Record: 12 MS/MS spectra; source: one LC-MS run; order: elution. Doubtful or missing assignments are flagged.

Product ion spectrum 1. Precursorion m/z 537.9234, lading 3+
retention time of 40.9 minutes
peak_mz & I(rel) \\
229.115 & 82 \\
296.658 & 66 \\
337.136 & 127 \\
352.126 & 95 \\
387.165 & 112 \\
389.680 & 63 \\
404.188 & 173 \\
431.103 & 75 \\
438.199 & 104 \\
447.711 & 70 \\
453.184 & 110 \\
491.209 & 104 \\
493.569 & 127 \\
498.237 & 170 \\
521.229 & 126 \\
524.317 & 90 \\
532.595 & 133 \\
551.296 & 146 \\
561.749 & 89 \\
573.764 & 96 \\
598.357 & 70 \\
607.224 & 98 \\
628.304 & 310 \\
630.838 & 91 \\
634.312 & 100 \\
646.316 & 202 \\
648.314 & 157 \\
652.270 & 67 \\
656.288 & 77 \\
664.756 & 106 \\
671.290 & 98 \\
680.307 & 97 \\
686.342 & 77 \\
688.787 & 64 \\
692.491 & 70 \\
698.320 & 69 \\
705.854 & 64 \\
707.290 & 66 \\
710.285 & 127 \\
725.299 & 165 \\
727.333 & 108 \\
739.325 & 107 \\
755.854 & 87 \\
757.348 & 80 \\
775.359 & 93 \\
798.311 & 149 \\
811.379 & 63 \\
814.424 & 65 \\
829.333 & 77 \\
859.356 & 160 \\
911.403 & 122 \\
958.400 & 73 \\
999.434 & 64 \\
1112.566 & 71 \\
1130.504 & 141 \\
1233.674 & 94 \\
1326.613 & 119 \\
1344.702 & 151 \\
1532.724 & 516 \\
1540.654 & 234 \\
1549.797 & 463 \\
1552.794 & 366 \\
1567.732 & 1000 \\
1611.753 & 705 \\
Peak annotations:
387.17: y3-17
404.19: y3
561.75: y9-17(2+)
628.30: y5-18
634.31: y10(2+)
646.32: y5
707.29: b6-18
725.30: b6
755.85: y12(2+)
757.35: y6-17
1611.75: prec
Best match: TNEKVELQELNDR, carrying an aluminium ion in place of three protons (+23.958 Da) at an undetermined site
Est. probability: 0.40
Also possible: something else (confidence 0.60)

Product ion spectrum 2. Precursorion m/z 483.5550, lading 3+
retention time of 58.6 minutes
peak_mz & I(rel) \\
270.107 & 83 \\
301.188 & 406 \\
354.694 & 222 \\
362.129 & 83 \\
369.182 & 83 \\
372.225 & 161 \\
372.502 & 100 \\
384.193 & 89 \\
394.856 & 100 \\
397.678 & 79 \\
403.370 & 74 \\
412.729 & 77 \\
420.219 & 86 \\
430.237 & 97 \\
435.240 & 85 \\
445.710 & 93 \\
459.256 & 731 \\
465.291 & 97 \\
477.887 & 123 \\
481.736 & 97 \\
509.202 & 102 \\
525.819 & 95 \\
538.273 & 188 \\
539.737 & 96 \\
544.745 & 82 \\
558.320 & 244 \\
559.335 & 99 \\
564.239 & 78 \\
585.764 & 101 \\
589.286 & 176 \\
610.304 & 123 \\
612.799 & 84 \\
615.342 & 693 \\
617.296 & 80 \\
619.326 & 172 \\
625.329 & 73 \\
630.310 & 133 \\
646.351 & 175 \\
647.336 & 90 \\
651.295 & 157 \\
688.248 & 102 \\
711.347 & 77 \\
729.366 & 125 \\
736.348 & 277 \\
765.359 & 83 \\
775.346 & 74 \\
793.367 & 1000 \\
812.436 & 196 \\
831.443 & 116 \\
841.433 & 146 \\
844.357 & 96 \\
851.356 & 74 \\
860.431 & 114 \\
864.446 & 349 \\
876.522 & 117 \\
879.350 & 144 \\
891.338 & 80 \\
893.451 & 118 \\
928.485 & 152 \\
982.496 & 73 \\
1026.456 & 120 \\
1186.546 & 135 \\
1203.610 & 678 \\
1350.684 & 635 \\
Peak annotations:
301.19: y3
372.23: y4
459.26: y5
477.89: prec-17(3+)
558.32: y6
589.29: b5-98
615.34: y7
651.30: y12(2+)
736.35: b6-98
793.37: b7-98
831.44: y9-98
891.34: b7
928.49: y10-98
1026.46: y10
1203.61: y12-98
Best match: FKM(ox)PS(ph)FGVSAPGK
Est. probability: 0.95
Theoretical neutral mass: 1447.6571 Da; Mass error: -9.6 ppm; Bonds covered: 7 of 12; Stretches of unproven order: K2-M3, P4-F6, P11-K13

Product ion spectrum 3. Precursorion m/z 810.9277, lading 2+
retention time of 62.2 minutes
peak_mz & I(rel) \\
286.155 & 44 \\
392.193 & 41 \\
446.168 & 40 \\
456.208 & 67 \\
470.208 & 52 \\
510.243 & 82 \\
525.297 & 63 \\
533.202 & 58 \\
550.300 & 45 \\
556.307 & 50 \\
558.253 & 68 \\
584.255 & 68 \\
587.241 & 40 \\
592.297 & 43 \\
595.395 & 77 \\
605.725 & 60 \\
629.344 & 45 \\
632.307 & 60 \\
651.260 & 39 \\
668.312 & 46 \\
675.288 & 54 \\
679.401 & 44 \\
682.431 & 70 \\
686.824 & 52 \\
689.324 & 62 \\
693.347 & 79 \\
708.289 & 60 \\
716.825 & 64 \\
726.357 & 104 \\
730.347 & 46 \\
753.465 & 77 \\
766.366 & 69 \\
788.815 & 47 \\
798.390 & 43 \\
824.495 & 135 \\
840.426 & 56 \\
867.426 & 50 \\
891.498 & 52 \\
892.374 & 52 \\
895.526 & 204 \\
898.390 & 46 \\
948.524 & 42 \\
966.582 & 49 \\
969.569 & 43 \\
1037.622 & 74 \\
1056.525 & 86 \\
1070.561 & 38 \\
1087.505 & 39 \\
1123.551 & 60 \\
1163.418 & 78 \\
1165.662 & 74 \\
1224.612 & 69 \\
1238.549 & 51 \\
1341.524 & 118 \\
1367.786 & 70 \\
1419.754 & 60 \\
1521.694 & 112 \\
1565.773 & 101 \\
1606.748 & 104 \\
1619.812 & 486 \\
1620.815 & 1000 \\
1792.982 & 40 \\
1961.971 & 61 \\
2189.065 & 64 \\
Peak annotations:
456.21: b5
595.40: y5
682.43: y6
753.47: y7
824.50: y8
895.53: y9
966.58: y10
1037.62: y11
1123.55: b14
1165.66: y13
Best match: PAASEGAAAAAASPPLLR
Est. probability: 0.90
Theoretical neutral mass: 1619.8631 Da; Mass error: -13.7 ppm; Bonds covered: 9 of 17; Stretches of unproven order: P1-E5, G6-A7, P15-R18

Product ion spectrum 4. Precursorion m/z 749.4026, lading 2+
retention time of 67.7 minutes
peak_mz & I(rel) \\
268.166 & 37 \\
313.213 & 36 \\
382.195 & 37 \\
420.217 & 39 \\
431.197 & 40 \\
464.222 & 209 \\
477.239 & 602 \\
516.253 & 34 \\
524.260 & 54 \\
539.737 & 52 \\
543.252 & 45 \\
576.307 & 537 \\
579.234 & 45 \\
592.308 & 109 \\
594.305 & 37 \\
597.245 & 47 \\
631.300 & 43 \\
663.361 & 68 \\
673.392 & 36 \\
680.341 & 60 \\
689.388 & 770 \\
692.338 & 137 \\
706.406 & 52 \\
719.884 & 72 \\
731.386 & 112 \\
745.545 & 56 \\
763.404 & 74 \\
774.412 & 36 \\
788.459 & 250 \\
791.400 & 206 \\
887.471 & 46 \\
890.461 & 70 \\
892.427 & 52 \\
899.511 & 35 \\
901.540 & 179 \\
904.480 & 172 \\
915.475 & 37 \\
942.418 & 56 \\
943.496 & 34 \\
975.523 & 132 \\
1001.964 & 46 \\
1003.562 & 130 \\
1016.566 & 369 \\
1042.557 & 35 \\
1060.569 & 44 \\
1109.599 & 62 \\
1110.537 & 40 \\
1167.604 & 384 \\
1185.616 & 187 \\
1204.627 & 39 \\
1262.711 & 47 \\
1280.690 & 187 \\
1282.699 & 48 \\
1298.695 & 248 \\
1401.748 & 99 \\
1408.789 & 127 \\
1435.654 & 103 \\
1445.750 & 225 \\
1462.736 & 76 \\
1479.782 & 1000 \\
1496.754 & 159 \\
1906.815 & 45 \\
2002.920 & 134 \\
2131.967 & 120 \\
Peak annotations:
420.22: y4
464.22: b4-18
477.24: y5
576.31: y6
689.39: y7
692.34: b6-18
788.46: y8
791.40: b7-18
901.54: y9
904.48: b8-18
1016.57: y10
1060.57: b10-18
1204.63: b12-18
1282.70: y12
Best match: SQIH(ox)DIVLVGGSTR
Est. probability: 0.70
Also possible: something else (confidence 0.30)

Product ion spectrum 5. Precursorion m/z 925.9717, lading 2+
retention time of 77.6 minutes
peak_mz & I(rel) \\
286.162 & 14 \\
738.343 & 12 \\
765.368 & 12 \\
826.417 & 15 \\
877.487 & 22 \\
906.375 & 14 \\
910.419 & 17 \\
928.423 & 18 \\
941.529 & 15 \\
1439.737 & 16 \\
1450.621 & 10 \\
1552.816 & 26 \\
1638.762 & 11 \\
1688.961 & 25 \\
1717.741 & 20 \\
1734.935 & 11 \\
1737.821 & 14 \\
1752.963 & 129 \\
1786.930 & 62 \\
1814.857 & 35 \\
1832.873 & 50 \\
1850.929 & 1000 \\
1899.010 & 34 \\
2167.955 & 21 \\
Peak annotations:
910.42: b8
941.53: y9
1552.82: y15-98
1737.82: y16
1850.93: prec
Best match: LSGPS(ph)LKM(ox)PSLEISAPK
Est. probability: 0.15
Also possible: LS(ph)GPSLKM(ox)PSLEISAPK (confidence 0.15); something else (confidence 0.70)

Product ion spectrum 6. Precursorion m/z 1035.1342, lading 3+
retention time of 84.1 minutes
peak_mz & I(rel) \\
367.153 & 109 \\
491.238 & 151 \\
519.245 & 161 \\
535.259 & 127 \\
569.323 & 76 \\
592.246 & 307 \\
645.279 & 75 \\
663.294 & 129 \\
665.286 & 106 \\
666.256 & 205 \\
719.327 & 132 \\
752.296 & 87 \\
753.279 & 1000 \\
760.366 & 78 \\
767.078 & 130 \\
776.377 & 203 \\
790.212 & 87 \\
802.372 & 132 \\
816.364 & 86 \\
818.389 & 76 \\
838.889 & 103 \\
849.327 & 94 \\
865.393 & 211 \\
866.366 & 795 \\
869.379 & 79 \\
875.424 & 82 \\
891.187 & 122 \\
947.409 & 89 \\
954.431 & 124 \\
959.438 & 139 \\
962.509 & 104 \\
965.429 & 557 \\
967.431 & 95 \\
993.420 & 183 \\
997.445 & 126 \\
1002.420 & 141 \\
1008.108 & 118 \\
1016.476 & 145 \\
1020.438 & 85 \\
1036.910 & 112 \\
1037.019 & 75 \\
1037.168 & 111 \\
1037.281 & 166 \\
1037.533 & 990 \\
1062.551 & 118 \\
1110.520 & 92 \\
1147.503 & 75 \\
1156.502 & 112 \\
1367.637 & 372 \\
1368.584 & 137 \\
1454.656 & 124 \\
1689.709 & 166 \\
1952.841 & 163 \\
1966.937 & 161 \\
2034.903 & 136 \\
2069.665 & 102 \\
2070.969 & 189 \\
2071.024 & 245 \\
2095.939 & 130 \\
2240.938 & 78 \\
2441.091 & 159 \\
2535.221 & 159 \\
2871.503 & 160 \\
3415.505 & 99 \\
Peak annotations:
666.26: y5
753.28: y6
802.37: y7-64
816.36: b14-18(2+)
849.33: y7-17
866.37: y7
947.41: y8-18
965.43: y8
967.43: b8
1020.44: b18(2+)
1110.52: b20-18(2+)
1367.64: y12
1454.66: y13
1952.84: b17
Best match: TLYEMELSQMQSHASDTSVVLSM(ox)DNN(deam)R
Est. probability: 0.45
Also possible: TLYEMELSQMQSHASDTSVVLSM(ox)DN(deam)NR (confidence 0.40)

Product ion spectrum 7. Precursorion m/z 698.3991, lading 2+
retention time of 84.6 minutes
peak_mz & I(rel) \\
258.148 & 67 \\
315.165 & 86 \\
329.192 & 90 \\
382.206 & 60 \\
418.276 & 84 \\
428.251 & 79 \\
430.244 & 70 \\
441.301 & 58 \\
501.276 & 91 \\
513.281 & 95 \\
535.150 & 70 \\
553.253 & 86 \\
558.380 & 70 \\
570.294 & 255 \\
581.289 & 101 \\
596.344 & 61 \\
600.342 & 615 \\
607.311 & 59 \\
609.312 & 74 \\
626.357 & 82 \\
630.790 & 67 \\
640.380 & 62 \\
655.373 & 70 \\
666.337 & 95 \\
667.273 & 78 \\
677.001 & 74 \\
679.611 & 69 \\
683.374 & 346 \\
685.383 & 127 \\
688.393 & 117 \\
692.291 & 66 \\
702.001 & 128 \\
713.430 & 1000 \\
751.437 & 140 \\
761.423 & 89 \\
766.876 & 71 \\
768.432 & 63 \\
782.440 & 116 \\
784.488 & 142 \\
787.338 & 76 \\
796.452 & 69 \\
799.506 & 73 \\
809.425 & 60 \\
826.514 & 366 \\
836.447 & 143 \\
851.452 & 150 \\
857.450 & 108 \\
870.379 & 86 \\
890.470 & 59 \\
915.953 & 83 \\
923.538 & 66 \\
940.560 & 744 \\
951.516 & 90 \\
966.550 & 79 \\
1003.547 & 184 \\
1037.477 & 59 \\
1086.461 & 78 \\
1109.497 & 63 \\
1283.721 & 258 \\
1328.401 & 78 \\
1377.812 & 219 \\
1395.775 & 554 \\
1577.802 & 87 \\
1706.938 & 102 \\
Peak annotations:
258.15: a3
329.19: y3
430.24: y4
501.28: y5
553.25: b6-17
570.29: b6
600.34: y6
655.37: a7
666.34: b7-17
683.37: b7
713.43: y7
796.45: b8
826.51: y8
923.54: y9-17
940.56: y9
966.55: b10
Best match: LGN(deam)GINIIVATPGR
Est. probability: 0.90
Theoretical neutral mass: 1394.7882 Da; Mass error: -3.2 ppm; Bonds covered: 7 of 13; Stretches of unproven order: L1-I5, P12-R14

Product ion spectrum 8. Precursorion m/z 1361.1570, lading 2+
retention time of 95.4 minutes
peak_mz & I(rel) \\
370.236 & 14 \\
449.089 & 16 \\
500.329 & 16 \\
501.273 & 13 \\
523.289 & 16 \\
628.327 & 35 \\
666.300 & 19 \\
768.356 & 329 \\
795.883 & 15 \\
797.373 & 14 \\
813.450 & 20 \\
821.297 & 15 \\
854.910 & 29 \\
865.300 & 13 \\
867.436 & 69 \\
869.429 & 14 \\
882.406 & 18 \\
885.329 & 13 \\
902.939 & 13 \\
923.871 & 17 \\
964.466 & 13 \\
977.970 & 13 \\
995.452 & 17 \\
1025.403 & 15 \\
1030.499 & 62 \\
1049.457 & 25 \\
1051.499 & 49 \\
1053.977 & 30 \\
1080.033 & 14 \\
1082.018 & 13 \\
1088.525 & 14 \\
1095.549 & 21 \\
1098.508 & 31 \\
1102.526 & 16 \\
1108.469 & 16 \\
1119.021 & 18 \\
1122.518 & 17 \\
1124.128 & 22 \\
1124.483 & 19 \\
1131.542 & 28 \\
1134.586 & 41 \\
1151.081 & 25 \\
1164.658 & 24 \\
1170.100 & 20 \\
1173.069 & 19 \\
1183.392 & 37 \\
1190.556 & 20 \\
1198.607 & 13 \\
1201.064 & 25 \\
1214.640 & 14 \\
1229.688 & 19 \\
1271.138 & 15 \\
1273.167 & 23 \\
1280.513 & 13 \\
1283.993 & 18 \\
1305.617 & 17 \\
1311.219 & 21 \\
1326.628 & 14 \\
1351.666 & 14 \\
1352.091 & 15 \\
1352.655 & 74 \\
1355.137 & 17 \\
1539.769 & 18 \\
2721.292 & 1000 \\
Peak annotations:
628.33: b6
768.36: y7
795.88: b15(2+)
867.44: y8
1030.50: y9
1102.53: y20-18(2+)
1131.54: y10
1352.66: prec-17(2+)
2721.29: prec
Best match: AEVSIQNNKDGTYAVTYVPLTAGM(ox)Y
Est. probability: 0.55
Also possible: something else (confidence 0.45)

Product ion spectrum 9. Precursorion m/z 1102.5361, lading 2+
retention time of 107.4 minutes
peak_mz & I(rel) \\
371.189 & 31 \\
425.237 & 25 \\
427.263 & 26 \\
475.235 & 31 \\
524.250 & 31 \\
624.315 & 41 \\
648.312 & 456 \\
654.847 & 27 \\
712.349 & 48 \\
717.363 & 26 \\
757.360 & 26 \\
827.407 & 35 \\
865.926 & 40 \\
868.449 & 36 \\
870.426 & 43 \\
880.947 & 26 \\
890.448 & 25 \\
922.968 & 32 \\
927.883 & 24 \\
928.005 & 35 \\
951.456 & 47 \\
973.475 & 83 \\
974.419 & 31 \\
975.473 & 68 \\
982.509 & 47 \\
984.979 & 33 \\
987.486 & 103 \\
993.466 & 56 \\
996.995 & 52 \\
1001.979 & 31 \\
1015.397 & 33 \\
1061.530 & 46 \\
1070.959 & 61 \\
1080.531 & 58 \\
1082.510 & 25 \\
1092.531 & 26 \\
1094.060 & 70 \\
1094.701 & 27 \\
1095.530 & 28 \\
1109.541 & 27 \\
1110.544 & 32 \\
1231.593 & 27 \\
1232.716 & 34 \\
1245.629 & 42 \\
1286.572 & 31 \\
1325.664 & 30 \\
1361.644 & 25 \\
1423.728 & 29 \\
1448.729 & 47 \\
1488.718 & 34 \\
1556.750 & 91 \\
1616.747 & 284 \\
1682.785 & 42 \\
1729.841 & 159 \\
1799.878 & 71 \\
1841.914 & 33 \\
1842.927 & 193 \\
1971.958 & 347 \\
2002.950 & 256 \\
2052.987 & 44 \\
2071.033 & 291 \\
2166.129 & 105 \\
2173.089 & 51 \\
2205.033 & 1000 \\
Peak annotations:
371.19: internal QEI
425.24: internal VPEV
475.24: y4
648.31: b5
717.36: y6
827.41: y7-18
973.48: b8
1231.59: y11
1556.75: y14
1616.75: b14
1729.84: b15
1842.93: b16
1971.96: b17
2052.99: b18-18
2071.03: b18
Best match: RDNYVPEVSALDQEIIEVD
Est. probability: 0.90
Theoretical neutral mass: 2203.0645 Da; Mass error: -3.1 ppm; Bonds covered: 8 of 18; Stretches of unproven order: R1-V5, P6-V8, S9-Q13

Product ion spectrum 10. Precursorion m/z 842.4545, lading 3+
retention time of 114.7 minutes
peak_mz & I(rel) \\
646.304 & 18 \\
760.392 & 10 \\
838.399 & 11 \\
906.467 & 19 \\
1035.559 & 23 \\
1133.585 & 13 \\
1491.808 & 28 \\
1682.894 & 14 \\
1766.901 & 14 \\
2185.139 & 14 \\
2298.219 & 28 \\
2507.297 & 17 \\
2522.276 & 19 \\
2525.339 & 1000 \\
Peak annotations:
646.30: y5
906.47: y7
1035.56: b9
1133.59: y9
2298.22: y19
Best match: LLNNKFASFIDKVQFLEQQNK as its M+1 isotope
Est. probability: 0.60
Also possible: LLNN(deam)KFASFIDKVQFLEQQNK (confidence 0.10); LLN(deam)NKFASFIDKVQFLEQQNK (confidence 0.10); something else (confidence 0.20)

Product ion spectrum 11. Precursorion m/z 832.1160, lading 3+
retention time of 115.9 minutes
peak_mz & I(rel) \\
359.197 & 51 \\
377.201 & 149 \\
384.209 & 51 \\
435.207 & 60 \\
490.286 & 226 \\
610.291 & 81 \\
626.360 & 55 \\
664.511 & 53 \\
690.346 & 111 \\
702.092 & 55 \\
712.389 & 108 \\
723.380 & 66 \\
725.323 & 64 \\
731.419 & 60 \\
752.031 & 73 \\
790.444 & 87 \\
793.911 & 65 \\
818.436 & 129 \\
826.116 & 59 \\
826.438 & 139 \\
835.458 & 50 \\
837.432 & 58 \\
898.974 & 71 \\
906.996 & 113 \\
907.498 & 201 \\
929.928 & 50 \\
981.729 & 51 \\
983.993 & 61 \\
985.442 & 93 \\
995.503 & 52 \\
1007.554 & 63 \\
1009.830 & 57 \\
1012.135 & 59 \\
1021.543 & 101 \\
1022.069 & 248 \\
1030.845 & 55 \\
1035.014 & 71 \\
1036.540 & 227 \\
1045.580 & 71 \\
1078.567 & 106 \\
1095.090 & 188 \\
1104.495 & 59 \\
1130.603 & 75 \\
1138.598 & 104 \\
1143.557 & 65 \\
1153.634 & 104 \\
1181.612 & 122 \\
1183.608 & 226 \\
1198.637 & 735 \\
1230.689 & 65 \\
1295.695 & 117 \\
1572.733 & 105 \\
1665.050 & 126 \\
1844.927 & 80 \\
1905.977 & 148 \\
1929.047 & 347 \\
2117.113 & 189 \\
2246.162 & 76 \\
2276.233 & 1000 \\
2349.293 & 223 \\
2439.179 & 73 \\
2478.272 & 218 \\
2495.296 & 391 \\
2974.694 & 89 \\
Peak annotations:
359.20: y3-18
377.20: y3
435.21: b4-18
490.29: y4
793.91: y13(2+)
826.12: prec-18(3+)
826.44: prec-17(3+)
907.50: y15(2+)
1021.54: y17(2+)
1036.54: b9
1095.09: y18(2+)
1138.60: y19(2+)
1181.61: y10-17
1183.61: b10
1198.64: y10
1905.98: b16
1929.05: y16
2276.23: y19
Best match: FASFIDKVQFLE(-h2o)QQNKVLETK
Est. probability: 0.80
Also possible: something else (confidence 0.20)

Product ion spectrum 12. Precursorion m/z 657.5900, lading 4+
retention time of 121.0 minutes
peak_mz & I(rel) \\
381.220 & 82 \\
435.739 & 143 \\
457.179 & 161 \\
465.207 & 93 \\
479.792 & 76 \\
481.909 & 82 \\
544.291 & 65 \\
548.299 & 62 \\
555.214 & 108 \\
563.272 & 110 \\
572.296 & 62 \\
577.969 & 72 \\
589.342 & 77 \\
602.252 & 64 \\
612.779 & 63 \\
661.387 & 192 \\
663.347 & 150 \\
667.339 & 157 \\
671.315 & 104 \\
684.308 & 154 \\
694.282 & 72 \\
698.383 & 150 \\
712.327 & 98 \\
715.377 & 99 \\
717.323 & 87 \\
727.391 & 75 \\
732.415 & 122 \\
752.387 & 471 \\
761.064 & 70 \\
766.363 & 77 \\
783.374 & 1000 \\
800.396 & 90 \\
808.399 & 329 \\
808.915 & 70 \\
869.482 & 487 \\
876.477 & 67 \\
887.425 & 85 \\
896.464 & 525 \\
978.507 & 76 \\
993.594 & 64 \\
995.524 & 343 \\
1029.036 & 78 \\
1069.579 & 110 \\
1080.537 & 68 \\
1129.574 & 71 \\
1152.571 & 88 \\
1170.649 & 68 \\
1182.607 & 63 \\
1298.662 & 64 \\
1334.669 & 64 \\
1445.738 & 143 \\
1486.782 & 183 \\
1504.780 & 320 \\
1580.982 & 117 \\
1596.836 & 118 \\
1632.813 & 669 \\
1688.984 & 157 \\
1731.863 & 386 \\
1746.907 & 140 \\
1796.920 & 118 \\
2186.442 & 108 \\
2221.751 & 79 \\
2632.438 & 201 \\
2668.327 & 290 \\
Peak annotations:
548.30: y5
577.97: y16(3+)
661.39: y6
667.34: y12(2+)
715.38: y13-17(2+)
732.42: y7
752.39: y14(2+)
766.36: b7-17
783.37: b7
808.40: y15-17(2+)
869.48: y8
896.46: b8
978.51: b9-17
995.52: b9
1069.58: y10
1170.65: y11
1486.78: y14-17
1632.81: y15
1731.86: y16
Best match: VIHDNFGIVEGLM(diox)TTVHAITATQK
Est. probability: 0.40
Also possible: something else (confidence 0.60)

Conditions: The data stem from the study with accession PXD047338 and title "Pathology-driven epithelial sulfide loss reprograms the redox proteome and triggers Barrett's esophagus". Sample from Homo sapiens. Experimental condition: material: esophageal biopsy. The digesting enzyme was trypsin. What were the spectra measured on? timsTOF Pro 2.